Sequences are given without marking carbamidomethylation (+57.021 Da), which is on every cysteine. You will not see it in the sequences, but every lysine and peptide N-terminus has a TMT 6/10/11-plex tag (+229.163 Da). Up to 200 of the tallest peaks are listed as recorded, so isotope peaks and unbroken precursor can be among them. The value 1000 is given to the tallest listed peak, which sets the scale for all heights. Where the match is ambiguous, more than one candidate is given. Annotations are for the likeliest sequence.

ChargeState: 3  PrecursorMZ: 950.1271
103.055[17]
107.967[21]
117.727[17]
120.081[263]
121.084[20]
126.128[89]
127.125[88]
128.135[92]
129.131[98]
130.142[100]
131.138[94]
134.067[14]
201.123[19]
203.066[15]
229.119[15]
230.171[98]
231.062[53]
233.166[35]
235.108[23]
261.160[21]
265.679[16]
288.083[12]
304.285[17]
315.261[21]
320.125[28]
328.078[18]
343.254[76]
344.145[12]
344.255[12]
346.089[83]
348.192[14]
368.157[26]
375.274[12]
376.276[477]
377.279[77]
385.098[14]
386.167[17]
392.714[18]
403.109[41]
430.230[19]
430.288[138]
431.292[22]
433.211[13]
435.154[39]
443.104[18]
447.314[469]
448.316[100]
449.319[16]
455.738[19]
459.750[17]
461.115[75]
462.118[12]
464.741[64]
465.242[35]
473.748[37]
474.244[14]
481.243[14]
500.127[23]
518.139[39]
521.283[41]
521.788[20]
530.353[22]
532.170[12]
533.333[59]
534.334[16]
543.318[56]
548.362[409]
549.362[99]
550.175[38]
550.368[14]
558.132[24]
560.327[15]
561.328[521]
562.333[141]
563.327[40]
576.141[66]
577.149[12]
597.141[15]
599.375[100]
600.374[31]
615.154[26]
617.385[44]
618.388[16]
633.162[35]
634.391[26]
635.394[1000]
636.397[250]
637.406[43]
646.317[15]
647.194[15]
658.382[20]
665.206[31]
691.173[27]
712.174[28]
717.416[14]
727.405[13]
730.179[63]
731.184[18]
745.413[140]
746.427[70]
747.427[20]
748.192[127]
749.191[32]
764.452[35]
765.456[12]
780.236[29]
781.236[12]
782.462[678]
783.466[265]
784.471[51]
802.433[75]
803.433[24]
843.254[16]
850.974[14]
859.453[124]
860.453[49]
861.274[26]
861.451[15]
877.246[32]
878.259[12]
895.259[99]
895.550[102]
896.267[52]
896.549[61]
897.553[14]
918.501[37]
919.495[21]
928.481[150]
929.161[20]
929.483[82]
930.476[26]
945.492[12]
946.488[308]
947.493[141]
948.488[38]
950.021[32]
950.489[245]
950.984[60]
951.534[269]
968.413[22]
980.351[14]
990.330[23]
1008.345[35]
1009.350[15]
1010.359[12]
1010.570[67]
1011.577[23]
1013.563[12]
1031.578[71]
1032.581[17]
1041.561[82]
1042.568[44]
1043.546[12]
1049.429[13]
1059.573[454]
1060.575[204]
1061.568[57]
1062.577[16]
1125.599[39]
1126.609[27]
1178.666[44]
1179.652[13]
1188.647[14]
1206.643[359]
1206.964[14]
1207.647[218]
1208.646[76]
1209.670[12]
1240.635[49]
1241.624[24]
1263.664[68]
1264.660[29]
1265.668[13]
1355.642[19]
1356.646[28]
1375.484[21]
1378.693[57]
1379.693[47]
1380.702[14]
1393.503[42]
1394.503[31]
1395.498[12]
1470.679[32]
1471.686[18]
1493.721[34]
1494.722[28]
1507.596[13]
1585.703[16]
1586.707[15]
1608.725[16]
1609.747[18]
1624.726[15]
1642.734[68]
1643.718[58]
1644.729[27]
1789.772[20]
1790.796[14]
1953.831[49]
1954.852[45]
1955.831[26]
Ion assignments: y1 +K (376.28) | y2 +A (447.31) | y3 +T (548.36) | y4 +S (635.39) | y5 +F (782.46) | y6 +L (895.55) | y7 +D (1010.57) | y8 +D (1125.60) | y9 +D (1240.64) | y10 +D (1355.64) | y11 +D (1470.68) | y12 +D (1585.70) | y13 +G (1642.73) | b1 +L (343.25) | b2 +S (430.29) | b3 +M (561.33) | b4 +P (658.38) | b5 +S (745.41) | b6 +G (802.43) | b7 +G (859.45) | b8 +S (946.49) | b9 +L (1059.57) | b10 +F (1206.64) | b11 +G (1263.66) | b12 +D (1378.69) | b13 +D (1493.72) | b14 +D (1608.73) | b17 +DDD (1953.83) | y3-H2O (530.35) | y3-H2O++ (265.68) | y4-H2O (617.39) | y5-H2O (764.45) | y13-H2O (1624.73) | b3-H2O (543.32) | b5-H2O (727.41) | b8-H2O (928.48) | b9-H2O (1041.56) | a1 (315.26) | a3 (533.33) | a5 (717.42) | a9 (1031.58) | int. SL (201.12) | int. DD-CO (203.07) | int. DL (229.12) | int. DD (231.06) | int. LF-CO (233.17) | int. FS (235.11) | int. LF (261.16) | int. GDD (288.08) | int. FGD (320.13) | int. DDL (344.15) | int. DDD (346.09) | int. SLF (348.19) | int. PSGGS (386.17) | int. GDDD (403.11) | int. LFGD (433.21) | int. FGDD (435.15) | int. DDDD (461.12) | imm(F) (120.08) | whole tag (230.17) | tag reporter (126.13) | tag reporter (127.13) | tag reporter (128.14) | tag reporter (129.13) | tag reporter (130.14) | tag reporter (131.14) | imm(F) isotope (121.08) | b1 isotope (344.26) | y1 isotope (377.28) | b2 isotope (431.29) | y2 isotope (448.32) | y2 2nd isotope (449.32) | int. DDDD isotope (462.12) | a3 isotope (534.33) | y3 isotope (549.36) | y3 2nd isotope (550.37) | b3 isotope (562.33) | y4-H2O isotope (618.39) | y4 isotope (636.40) | y4 2nd isotope (637.41) | y5-H2O isotope (765.46) | y5 isotope (783.47) | y5 2nd isotope (784.47) | b6 isotope (803.43) | b7 isotope (860.45) | b7 2nd isotope (861.45) | y6 isotope (896.55) | y6 2nd isotope (897.55) | b8-H2O isotope (929.48) | b8 isotope (947.49) | y7 isotope (1011.58) | a9 isotope (1032.58) | b9-H2O isotope (1042.57) | b9 isotope (1060.58) | y8 isotope (1126.61) | b10 isotope (1207.65) | b10 2nd isotope (1208.65) | b11 isotope (1264.66) | b11 2nd isotope (1265.67) | y10 isotope (1356.65) | b12 isotope (1379.69) | b12 2nd isotope (1380.70) | y11 isotope (1471.69) | b13 isotope (1494.72) | y12 isotope (1586.71)
Peptide call: LSMPSGGSLFGDDDDDDLFSTAK (confidence 99%)
PTMs: only the fixed ones
Monoisotopic mass: 2847.3526 Da
Intensity explained: 77%
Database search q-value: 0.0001
Precursor neutral mass: 2847.359 Da

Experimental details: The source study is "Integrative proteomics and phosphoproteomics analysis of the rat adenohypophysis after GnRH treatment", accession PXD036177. The origin of the sample is Rattus norvegicus. The sample: material: adenohypophysis; multiplexed conditions: negative control and GnRH (gonadorelin) treated. The digestion used trypsin. Precursors were fragmented using HCD; instrument: Q Exactive HF.